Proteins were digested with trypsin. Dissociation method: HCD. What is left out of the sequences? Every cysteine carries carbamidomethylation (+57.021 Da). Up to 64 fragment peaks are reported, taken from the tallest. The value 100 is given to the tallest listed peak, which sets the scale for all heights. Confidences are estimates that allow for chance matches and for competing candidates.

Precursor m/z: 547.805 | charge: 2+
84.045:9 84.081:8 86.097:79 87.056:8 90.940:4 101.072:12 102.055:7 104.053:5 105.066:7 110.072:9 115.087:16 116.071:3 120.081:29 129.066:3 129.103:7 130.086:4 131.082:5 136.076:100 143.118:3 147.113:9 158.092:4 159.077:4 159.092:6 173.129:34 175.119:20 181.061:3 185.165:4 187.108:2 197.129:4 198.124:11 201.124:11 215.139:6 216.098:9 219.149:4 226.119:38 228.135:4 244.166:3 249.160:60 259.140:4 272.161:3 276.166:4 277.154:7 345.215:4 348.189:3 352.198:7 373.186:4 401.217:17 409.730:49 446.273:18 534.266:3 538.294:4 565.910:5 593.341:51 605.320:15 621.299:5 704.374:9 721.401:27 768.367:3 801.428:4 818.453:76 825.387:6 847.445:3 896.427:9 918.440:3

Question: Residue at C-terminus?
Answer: Arginine, symbol R.

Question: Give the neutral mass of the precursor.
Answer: 1093.595 Da, where the mass equals 2 times (m/z − 1.00728).

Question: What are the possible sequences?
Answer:
1. YLPQFGLTR (confidence 0.99)

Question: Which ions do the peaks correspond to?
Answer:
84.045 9 immonium Q-NH3
84.081 8 ?
86.097 79 immonium L/I
87.056 8 ?
90.940 4 ?
101.072 12 immonium Q
102.055 7 ?
104.053 5 ?
105.066 7 ?
110.072 9 ?
115.087 16 ?
116.071 3 ?
120.081 29 immonium F
129.066 3 ?
129.103 7 ?
130.086 4 ?
131.082 5 ?
136.076 100 immonium Y
143.118 3 ?
147.113 9 ?
158.092 4 y1-NH3
159.077 4 ?
159.092 6 ?
173.129 34 ?
175.119 20 y1
181.061 3 ?
185.165 4 ?
187.108 2 ?
197.129 4 internal LT-H2O
198.124 11 internal PQ-CO
201.124 11 ?
215.139 6 internal LT
216.098 9 ?
219.149 4 ?
226.119 38 internal PQ
228.135 4 ?
244.166 3 ?
249.160 60 a2
259.140 4 ?
272.161 3 internal GLT
276.166 4 y2
277.154 7 b2
345.215 4 ?
348.189 3 ?
352.198 7 y6-H2O^2
373.186 4 internal PQF
401.217 17 y7-NH3^2
409.730 49 y7^2
446.273 18 y4
534.266 3 ?
538.294 4 ?
565.910 5 ?
593.341 51 y5
605.320 15 ?
621.299 5 ?
704.374 9 y6-NH3
721.401 27 y6
768.367 3 ?
801.428 4 b7-H2O
818.453 76 y7
825.387 6 ?
847.445 3 ?
896.427 9 ?
918.440 3 ?

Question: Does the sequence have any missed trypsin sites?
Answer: There are none.

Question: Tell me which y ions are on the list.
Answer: y1, y2, y4, y5, y6 and y7.

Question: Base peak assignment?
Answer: m/z 136.076 corresponds to immonium Y, i.e. the immonium ion of tyrosine.

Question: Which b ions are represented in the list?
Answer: b2.